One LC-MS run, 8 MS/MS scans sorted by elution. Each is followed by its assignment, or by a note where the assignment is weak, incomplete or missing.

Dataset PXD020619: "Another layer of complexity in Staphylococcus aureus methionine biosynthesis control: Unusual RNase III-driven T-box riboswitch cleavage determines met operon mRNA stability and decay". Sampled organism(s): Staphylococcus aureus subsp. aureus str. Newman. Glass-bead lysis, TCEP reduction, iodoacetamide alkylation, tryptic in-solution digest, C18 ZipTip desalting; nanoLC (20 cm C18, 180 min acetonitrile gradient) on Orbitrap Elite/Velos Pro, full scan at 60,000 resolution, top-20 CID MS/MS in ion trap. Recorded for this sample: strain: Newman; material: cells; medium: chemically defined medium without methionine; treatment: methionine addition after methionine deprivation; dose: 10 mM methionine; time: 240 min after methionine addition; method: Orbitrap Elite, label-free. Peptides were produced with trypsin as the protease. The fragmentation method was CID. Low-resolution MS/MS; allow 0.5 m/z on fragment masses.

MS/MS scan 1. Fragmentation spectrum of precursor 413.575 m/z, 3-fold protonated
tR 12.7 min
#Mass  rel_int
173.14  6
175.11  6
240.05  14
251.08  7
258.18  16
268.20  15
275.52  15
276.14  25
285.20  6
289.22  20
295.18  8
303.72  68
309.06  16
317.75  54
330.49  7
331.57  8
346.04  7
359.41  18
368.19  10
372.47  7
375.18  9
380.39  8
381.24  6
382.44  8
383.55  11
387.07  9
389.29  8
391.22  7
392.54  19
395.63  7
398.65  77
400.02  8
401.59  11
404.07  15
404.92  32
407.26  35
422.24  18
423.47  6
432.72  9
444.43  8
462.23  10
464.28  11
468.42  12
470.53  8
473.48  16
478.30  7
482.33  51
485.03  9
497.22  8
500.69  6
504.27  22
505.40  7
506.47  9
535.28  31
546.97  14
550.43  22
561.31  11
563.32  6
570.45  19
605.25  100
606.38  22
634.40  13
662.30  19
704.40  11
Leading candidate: VKH(+57.02)LVTVEEK (0.35); or VK(+57.02)HLVTVEEK (0.25); or (+57.02)-VKHLVTVEEK (0.15)
Same sequence; the site is what is uncertain.
Identified fragments, assuming the first:
ion	m/z
b4^2	268.20
y2	276.14
b5^2	317.75
b6^2	368.19
b3	422.24
b8^2	482.33
y4	504.27
y4 M+1	505.40
y8^2	506.47
b4	535.28
b9^2	546.97
y9^2	570.45
y5	605.25
y5 M+1	606.38
b5	634.40
y6	704.40

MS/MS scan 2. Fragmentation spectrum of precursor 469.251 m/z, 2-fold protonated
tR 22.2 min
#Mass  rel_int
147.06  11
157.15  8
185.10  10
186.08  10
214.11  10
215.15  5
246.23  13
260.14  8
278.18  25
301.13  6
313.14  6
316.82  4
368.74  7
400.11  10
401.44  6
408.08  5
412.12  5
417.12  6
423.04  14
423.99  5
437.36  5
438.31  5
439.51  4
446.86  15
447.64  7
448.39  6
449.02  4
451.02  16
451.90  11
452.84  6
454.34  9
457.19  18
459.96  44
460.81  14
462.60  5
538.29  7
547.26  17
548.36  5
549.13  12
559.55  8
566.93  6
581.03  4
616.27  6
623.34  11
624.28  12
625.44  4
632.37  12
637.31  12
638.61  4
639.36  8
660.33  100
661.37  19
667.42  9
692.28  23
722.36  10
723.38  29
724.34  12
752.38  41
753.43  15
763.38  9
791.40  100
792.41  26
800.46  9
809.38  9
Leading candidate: GRE(+57.02)FIMK (0.50); or (+57.02)-GREFIMK (0.15)
Same sequence; the site is what is uncertain.
Identified fragments, assuming the first:
ion	m/z
y1	147.06
b2	214.11
y2-H2O	260.14
y2	278.18
b3	400.11
prec-H2O^2	459.96
y4	538.29
b4	547.26
b4 M+1	548.36
a5	632.37
b5	660.33
b5 M+1	661.37
y5	724.34
a6	763.38
b6	791.40
b6 M+1	792.41

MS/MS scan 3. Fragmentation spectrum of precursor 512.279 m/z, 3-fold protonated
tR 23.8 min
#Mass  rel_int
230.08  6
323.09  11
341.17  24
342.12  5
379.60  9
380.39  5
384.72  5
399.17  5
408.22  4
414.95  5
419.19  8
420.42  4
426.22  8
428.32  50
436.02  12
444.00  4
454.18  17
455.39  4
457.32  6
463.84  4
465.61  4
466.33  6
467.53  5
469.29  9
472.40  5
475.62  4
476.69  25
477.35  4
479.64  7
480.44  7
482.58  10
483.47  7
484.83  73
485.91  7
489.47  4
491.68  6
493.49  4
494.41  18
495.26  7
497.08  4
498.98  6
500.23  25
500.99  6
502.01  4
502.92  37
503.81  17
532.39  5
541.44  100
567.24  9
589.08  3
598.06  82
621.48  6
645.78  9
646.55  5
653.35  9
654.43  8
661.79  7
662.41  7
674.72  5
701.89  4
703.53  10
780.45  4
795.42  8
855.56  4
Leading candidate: (+26.02)-EGQILLPHHTHAR (0.75)
Identified fragments:
ion	m/z
b3-H2O	323.09
b3	341.17
y6^2	379.60
y7-H2O^2	419.19
y7^2	428.32
b4	454.18
y8^2	484.83
y9^2	541.44
b5	567.24
y10^2	598.06
b11^2	645.78
y11-NH3^2 or y11-H2O^2	653.35

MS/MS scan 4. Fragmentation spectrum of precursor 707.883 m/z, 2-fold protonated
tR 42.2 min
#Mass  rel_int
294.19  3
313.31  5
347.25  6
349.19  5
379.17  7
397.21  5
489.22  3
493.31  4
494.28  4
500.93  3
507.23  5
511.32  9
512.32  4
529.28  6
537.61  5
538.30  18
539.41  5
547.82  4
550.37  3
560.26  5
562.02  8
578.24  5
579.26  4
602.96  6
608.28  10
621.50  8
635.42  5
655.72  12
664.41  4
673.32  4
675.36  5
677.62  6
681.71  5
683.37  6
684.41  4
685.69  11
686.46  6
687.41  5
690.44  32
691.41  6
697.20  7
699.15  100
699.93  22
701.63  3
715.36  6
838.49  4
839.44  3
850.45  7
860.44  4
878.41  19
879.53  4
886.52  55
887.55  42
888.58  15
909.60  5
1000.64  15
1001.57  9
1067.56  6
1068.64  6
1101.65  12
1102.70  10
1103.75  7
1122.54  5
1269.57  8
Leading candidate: Q(+0.98)AITNPNTVQSIK (0.50); or QAITN(+0.98)PNTVQSIK (0.45)
Same sequence; the site is what is uncertain.
From protein: Chaperone protein DnaK (dnaK, A6QHC3)
Identified fragments, assuming the first:
ion	m/z
y3	347.25
b4-H2O	397.21
b5-H2O	511.32
b5	529.28
b6-H2O or y11^2	608.28
y6	675.36
prec-H2O^2	699.15
y8	886.52
y9	1000.64
y9 M+1	1001.57
y10	1101.65
y10 M+1	1102.70

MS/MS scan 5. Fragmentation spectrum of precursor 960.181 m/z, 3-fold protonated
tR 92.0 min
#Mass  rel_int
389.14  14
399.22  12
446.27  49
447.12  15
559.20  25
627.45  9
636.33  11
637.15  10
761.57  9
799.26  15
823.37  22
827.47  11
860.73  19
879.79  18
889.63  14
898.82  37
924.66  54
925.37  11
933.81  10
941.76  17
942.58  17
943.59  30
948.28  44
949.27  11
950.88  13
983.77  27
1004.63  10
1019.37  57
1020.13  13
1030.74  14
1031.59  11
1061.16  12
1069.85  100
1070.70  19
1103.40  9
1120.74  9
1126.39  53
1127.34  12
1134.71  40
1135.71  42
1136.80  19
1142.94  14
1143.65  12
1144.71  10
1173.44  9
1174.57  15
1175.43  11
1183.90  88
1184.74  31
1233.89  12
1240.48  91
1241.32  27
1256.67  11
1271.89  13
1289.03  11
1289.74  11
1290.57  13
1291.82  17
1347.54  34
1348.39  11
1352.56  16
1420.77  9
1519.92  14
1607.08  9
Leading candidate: AIDVLDITAAHLSAQ(+0.98)SPAVDKVETEKR (0.50); or AIDVLDITAAHLSAQSPAVDKVETEKR at M+1 (0.40)
The extra dalton could be deamidation or an isotope peak.
From protein: ATP-dependent Clp protease ATP-binding subunit ClpL (clpL, Q99R88)
Identified fragments, assuming the first:
ion	m/z
b4	399.22
b6	627.45
y11^2	636.33
y15^2 or b8-H2O	823.37
y24^3	860.73
y7	889.63
y25^3	898.82
y17^2	948.28
y8	1004.63
y19^2	1019.37
y20-H2O^2	1061.16
y20^2	1069.85
b11	1120.74
y21^2	1126.39
y10	1174.57
y10 M+1	1175.43
y22^2	1183.90
y23^2	1240.48
y11	1271.89
b25^2	1289.03
y24^2	1290.57
y25^2	1347.54
b26^2	1352.56

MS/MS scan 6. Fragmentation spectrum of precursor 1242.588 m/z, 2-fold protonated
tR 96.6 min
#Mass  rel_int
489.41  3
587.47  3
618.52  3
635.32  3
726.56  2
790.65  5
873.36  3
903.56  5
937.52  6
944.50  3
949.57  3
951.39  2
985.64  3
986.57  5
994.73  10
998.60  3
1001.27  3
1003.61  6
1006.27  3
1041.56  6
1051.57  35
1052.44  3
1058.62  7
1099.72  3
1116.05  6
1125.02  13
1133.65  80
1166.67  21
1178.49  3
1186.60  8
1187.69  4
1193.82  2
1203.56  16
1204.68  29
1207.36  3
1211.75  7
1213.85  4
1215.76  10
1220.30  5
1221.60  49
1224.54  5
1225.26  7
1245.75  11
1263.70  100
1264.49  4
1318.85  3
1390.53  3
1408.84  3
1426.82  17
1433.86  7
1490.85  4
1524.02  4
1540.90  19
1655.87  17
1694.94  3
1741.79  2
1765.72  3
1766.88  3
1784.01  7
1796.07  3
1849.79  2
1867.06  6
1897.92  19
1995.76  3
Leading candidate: AFPSAINQDNYPN(+0.98)GGFTAEQITK (0.98)
Molecular formula: C110H162N28O38
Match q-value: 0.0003
Identified fragments:
ion	m/z
y4	489.41
b6	587.47
y5	618.52
y7	790.65
y8	937.52
b9	944.50
y17^2	949.57
y9	994.73
y18^2	1006.27
y10	1051.57
y10 M+1	1052.44
b10	1058.62
y21^2	1133.65
y11	1166.67
b11-H2O	1203.56
b11-NH3	1204.68
y22^2	1207.36
b11	1221.60
y12-H2O	1245.75
y12	1263.70
b12	1318.85
y13-H2O	1408.84
y13	1426.82
b13	1433.86
b14	1490.85
y14	1540.90
y15	1655.87
b16	1694.94
y16	1784.01
b17	1796.07
b18-NH3	1849.79
b18	1867.06
y17	1897.92

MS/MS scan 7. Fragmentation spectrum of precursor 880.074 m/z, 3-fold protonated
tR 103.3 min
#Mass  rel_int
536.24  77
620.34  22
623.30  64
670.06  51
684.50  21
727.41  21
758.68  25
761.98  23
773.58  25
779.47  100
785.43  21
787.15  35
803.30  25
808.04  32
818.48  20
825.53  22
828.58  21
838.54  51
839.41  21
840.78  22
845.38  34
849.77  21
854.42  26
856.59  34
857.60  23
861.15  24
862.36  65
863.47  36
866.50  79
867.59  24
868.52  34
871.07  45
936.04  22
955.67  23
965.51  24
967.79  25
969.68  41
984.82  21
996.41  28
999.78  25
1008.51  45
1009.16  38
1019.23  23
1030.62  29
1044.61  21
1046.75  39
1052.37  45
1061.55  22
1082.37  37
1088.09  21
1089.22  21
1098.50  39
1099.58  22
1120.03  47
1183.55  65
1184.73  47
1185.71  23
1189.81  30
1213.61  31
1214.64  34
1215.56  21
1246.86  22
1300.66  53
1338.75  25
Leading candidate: (+57.02)-VVEVNEELEDSPEFVNESPYEK (0.35)
Identified fragments:
ion	m/z
y4	536.24
y5	623.30
y11^2	670.06
b6	727.41
b14-H2O^2 or a7	828.58
b7	856.59
b7 M+1	857.60
y7	866.50
y7 M+1	867.59
y8	965.51
b8	969.68
b17^2	1008.51
b18^2	1052.37
b9	1098.50
b9 M+1	1099.58
b10	1213.61
b21^2	1246.86
b11	1300.66
y11	1338.75

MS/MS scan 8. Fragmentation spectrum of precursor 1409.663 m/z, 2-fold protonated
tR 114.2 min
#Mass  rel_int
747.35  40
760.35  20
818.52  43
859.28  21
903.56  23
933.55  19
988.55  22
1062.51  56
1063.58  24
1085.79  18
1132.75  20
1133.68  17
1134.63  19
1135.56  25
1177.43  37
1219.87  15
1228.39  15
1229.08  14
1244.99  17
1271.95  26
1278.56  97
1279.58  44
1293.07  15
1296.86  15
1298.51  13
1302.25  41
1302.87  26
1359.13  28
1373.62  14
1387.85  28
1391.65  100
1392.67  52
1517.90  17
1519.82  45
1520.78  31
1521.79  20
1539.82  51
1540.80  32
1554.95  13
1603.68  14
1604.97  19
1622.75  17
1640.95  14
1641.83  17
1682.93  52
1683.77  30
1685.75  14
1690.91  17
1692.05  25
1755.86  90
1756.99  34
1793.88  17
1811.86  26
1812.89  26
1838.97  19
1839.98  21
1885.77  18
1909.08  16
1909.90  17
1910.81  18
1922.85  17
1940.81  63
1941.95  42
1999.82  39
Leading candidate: TIFGETEVEEYKLTDEDWENIEK at M+1 (0.99)
Molecular formula: C125H185N27O47
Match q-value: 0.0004
From protein: Lipoate--protein ligase 1 (SAV1028, A0A0H3JR16)
Identified fragments:
ion	m/z
b7-H2O or y12^2	760.35
y6	818.52
b8-H2O	859.28
y7	933.55
b9-H2O	988.55
y8	1062.51
y8 M+1	1063.58
b10	1135.56
y9	1177.43
y10	1278.56
y10 M+1	1279.58
b11	1298.51
y21^2	1302.25
y11-H2O	1373.62
y11	1391.65
y11 M+1	1392.67
y12	1519.82
y12 M+1	1520.78
b13	1539.82
b13 M+1	1540.80
b14-H2O	1622.75
b14	1640.95
b14 M+1	1641.83
y13	1682.93
y13 M+1	1683.77
b15	1755.86
b15 M+1	1756.99
y14-H2O	1793.88
y14	1811.86
y14 M+1	1812.89
y15-H2O	1922.85
y15	1940.81
y15 M+1	1941.95
b17	1999.82